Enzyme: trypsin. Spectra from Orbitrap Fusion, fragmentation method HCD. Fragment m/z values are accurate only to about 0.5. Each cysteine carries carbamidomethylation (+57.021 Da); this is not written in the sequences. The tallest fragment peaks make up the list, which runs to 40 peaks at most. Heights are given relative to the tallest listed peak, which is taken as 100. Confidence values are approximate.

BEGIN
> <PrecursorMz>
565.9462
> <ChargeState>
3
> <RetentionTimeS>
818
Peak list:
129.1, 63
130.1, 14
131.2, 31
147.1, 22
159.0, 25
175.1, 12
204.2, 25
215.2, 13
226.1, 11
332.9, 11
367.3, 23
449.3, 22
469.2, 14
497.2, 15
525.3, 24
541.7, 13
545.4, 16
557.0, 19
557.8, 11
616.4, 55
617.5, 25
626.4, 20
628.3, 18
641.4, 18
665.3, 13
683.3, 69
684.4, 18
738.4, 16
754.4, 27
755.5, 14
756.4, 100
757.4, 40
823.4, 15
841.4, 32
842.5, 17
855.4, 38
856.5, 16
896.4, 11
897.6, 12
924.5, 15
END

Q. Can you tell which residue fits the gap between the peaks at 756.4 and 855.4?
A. The distance between the peaks is 99.0, which fits the residue mass of valine (V), 99.1.

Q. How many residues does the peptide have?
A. The peptide has 18 residues.

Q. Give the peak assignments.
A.
147.1 → y1
204.2 → y2
367.3 → y3
525.3 → y5
626.4 → y6
683.3 → y7
754.4 → y8
841.4 → y9
226.1 → b2
469.2 → b5
641.4 → b7
756.4 → b8
855.4 → b9
129.1 → y1-H2O
823.4 → y9-H2O
924.5 → b10-H2O
665.3 → b15++ or y7-H2O
684.4 → y7 isotope
755.5 → y8 isotope
757.4 → b8 isotope
842.5 → y9 isotope
856.5 → b9 isotope

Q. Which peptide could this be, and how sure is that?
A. KPGVSGDDVSAGTGTYGK
Confidence: 0.99

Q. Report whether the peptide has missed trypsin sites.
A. Zero.